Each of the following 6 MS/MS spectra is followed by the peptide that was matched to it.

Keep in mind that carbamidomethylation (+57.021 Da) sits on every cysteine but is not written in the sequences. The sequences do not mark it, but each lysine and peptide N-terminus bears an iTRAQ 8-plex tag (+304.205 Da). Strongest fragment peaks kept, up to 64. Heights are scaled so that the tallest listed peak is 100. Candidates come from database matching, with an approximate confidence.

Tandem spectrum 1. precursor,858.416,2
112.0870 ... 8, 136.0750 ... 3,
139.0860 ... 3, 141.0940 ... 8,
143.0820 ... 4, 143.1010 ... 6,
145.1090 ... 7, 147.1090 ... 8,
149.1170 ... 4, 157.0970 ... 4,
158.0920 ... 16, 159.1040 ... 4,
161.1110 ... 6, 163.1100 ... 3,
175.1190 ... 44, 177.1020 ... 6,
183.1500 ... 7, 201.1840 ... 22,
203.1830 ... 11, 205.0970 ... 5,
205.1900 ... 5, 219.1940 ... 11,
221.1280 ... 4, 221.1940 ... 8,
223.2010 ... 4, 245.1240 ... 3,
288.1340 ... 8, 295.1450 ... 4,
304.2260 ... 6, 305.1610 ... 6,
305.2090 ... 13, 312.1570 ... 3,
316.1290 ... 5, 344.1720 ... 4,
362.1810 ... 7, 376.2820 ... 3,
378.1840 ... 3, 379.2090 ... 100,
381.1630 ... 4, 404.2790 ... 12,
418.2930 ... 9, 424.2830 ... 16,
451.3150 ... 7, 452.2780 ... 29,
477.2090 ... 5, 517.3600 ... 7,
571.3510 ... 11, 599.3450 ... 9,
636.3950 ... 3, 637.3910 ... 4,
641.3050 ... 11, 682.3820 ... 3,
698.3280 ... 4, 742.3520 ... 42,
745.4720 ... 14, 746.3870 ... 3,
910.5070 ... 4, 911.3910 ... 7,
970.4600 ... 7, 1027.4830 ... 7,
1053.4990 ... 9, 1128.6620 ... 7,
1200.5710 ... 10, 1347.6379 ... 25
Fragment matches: {"175.12": "y1 +R", "379.21": "y3 +GF", "641.31": "y5 +FD", "742.35": "y6 +T", "970.46": "y8 +LD", "452.28": "b1 +F", "599.35": "b2 +F", "746.39": "b3 +M[Oxidation]", "158.09": "y1-NH3", "305.16": "y2-NH3", "362.18": "y3-NH3", "477.21": "y4-NH3", "1053.50": "y9-CH4SO", "1200.57": "y10-CH4SO", "682.38": "b3-CH4SO", "424.28": "a1", "571.35": "a2", "177.10": "int(GF-CO)", "205.10": "int(GF)", "112.09": "Imm-R-NH3"}
Possible identities:
#1 FFM[Oxidation]LDTFDGFR (confidence 90%)
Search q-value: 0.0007 | Protein match: Uncharacterized protein (PTTT1_LOCUS14622, A0A8J9X2I6) | Observed mass: 1714.817 Da | Residues the ladder does not order: L4-D5, F7-D8, G9-F10

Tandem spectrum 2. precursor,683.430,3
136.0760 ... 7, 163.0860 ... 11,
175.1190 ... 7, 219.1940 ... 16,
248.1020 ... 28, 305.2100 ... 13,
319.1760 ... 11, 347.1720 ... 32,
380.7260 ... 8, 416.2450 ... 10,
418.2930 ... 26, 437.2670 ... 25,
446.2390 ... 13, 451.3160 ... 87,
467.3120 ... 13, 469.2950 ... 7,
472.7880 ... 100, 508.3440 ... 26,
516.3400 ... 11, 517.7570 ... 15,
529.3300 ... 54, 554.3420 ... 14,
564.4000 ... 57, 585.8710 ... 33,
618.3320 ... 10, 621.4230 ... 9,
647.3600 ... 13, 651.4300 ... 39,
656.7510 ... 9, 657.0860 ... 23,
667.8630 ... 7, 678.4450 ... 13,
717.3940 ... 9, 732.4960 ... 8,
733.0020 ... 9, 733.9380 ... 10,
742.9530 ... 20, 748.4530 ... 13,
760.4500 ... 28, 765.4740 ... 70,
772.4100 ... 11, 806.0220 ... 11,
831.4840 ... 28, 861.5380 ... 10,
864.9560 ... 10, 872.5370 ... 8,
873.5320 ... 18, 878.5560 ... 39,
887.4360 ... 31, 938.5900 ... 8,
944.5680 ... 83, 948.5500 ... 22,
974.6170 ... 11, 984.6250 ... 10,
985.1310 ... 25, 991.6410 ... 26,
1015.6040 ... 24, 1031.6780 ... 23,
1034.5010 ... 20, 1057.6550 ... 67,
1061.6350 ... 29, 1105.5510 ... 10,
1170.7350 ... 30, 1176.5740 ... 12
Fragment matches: {"451.32": "y1 +K", "564.40": "y2 +L", "651.43": "y3 +S", "765.47": "y4 +N", "878.56": "y5 +L", "991.64": "y6 +I", "418.29": "b1 +L", "831.48": "b5", "944.57": "b6 +L", "1057.66": "b7 +I", "1170.74": "b8 +I", "748.45": "y4-NH3", "861.54": "y5-NH3", "974.62": "y6-NH3", "305.21": "cleaved tag"}
Possible identities:
#1 LLEGNLIILNSLK (confidence 99%)
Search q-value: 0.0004 | Protein match: Large ribosomal subunit protein uL4m (PTTT1_LOCUS29714, A0A8J9SYT8) | Observed mass: 2047.268 Da | Residues the ladder does not order: L2-N5

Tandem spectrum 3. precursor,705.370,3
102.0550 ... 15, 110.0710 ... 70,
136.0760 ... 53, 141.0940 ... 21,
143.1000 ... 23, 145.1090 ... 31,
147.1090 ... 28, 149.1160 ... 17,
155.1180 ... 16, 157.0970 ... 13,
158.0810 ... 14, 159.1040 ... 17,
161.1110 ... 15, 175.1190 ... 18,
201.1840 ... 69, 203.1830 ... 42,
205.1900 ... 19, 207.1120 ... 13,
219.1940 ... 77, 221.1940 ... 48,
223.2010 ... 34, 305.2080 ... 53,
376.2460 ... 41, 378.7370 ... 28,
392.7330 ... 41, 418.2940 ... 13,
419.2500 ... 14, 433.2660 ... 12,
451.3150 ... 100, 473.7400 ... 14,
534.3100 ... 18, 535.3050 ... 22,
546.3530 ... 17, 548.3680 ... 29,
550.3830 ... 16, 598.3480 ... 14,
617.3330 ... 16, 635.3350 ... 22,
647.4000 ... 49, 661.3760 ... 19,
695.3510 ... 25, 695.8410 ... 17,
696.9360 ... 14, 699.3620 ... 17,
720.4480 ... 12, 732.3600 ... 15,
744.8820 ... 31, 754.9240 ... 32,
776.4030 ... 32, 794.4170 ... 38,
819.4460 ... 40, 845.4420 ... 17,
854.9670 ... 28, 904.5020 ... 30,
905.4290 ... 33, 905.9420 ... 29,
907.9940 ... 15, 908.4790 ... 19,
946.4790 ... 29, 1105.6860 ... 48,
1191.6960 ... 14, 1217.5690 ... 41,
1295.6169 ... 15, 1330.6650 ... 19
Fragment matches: {"175.12": "y1 +R", "617.33": "y5", "732.36": "y6 +D", "845.44": "y7 +I", "1217.57": "y11", "1330.67": "y12 +L", "534.31": "b2 +TQ", "647.40": "b3 +L", "392.73": "b4++ +H", "535.31": "b7++ +LGD", "635.34": "b9++ +AE", "699.36": "precursor-H2O+++", "102.06": "Imm-E", "110.07": "Imm-H"}
Possible identities:
#1 TQLHLGDAEIDSIQNR (confidence 98%)
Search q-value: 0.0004 | Protein match: Uncharacterized protein (PTTT1_LOCUS1831, A0A8J9WZD2) | Observed mass: 2113.088 Da | Residues the ladder does not order: T1-Q2, G6-D7, A8-E9, S12-N15

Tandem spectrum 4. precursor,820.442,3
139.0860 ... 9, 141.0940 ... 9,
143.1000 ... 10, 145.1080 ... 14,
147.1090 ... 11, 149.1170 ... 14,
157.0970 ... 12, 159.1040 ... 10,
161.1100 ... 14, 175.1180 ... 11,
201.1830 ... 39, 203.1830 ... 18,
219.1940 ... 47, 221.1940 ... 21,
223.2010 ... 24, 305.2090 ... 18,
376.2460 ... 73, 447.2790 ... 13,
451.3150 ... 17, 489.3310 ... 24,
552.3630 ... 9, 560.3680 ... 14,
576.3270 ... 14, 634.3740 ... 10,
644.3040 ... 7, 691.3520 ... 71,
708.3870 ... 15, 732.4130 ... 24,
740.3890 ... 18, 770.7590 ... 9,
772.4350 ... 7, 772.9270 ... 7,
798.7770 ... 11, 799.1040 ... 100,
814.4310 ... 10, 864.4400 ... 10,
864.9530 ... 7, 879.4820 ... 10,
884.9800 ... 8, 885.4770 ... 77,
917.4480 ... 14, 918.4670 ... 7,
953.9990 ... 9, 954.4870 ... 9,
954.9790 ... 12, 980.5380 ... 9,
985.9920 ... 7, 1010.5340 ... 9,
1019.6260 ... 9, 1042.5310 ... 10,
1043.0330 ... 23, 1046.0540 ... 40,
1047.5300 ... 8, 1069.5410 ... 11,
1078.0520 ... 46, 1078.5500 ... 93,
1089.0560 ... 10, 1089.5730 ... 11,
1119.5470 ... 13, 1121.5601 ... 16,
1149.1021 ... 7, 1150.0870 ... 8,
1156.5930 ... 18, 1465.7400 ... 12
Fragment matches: {"175.12": "y1 +R", "740.39": "y9++", "864.44": "y11++ +FT", "985.99": "y14++ +AGD", "1042.53": "y15++ +I", "376.25": "b1 +A", "489.33": "b2 +I", "560.37": "b3 +A", "732.41": "b5 +GD", "879.48": "b6 +F", "980.54": "b7 +T", "708.39": "y9-CH4SO++", "1010.53": "y15-CH4SO++", "799.10": "precursor-CH4SO+++", "814.43": "precursor-H2O+++", "305.21": "cleaved tag", "1043.03": "y15++ 13C"}
Possible identities:
#1 AIAGDFTPEKLEEM[Oxidation]QR (confidence 90%)
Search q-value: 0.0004 | Protein match: Uncharacterized protein (PTTT1_LOCUS21064, A0A8J9S8G5) | Observed mass: 2458.304 Da | Residues the ladder does not order: G4-D5, P8-Q15

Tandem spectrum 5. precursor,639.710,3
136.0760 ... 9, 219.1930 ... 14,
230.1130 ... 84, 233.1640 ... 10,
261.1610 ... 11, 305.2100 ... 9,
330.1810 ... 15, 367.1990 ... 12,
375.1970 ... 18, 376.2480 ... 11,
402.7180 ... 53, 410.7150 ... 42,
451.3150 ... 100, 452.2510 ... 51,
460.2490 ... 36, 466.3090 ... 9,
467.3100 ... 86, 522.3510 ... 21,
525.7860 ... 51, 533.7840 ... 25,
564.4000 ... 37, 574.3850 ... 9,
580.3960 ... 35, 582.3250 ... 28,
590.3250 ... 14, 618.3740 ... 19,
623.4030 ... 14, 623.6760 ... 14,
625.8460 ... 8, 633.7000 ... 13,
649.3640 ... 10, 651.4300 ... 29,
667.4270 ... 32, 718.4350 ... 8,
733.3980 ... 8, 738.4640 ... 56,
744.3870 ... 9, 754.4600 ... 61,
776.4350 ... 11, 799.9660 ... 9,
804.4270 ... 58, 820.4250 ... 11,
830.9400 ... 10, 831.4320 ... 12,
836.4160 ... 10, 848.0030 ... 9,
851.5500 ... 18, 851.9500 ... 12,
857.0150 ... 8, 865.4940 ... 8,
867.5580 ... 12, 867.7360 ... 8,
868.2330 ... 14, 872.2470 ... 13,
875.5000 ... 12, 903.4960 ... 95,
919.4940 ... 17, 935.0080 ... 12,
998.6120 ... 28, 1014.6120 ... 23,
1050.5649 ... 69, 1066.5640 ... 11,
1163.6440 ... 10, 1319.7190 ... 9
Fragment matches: {"451.32": "y1 +K", "998.61": "y6", "618.37": "b3 +EAL", "733.40": "b4 +D", "919.49": "b6 +VS", "1163.64": "b8 +PF", "1319.72": "b10 +VG", "633.70": "precursor-H2O+++", "305.21": "cleaved tag"}
Possible identities:
#1 EALDVSPFVGFK (confidence 90%)
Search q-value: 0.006 | Protein match: riboflavin kinase (PHATRDRAFT_12172, B7FXN4) | Observed mass: 1916.108 Da | Residues the ladder does not order: E1-L3, V5-S6, P7-F8, V9-G10

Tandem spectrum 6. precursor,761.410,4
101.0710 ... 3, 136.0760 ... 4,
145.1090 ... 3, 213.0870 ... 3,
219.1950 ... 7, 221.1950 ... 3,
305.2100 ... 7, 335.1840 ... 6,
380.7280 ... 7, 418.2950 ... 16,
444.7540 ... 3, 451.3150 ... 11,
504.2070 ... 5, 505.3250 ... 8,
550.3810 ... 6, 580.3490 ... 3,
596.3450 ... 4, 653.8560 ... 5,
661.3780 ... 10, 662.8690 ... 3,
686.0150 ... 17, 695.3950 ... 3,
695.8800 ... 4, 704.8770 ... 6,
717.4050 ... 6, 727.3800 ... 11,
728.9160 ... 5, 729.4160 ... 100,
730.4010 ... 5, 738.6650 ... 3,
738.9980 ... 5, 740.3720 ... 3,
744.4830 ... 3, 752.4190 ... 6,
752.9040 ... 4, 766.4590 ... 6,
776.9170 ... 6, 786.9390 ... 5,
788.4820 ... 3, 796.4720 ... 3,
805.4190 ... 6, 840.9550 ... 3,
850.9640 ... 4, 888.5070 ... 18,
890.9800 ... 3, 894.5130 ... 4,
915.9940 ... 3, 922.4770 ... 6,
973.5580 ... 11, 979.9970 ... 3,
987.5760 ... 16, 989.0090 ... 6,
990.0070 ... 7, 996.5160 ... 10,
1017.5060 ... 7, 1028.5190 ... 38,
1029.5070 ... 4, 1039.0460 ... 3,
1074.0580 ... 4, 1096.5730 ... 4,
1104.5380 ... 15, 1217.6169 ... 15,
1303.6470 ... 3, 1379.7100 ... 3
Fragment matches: {"451.32": "y1 +K", "662.87": "y8++", "727.38": "y9++ +E", "776.92": "y10++ +V", "840.96": "y11++ +Q", "922.48": "y12++ +Y", "980.00": "y13++ +D", "1028.52": "y14++ +P", "686.02": "y14+++", "418.30": "b1 +L", "661.38": "b3 +EN", "888.51": "b5 +VQ", "987.58": "b6 +V", "653.86": "y8-H2O++", "996.52": "y14-CH4SO++", "504.21": "int(PDYQ)", "101.07": "Imm-Q", "136.08": "Imm-Y", "305.21": "cleaved tag"}
Possible identities:
#1 LENVQVPDYQVEEQM[Oxidation]EAIRK (confidence 99%)
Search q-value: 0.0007 | Protein match: Trigger factor C-terminal domain-containing protein (PTTT1_LOCUS6190, A0A8J9RZG7) | Observed mass: 3041.611 Da | Residues the ladder does not order: E2-N3, V4-Q5, E13-R19

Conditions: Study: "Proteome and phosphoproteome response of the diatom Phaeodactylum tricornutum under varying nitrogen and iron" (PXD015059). The sample was obtained from Phaeodactylum tricornutum. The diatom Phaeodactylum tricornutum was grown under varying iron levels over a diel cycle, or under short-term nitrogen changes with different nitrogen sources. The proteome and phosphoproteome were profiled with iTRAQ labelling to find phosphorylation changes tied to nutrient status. The proteins were cleaved with trypsin. The spectra were recorded on LTQ Orbitrap Velos.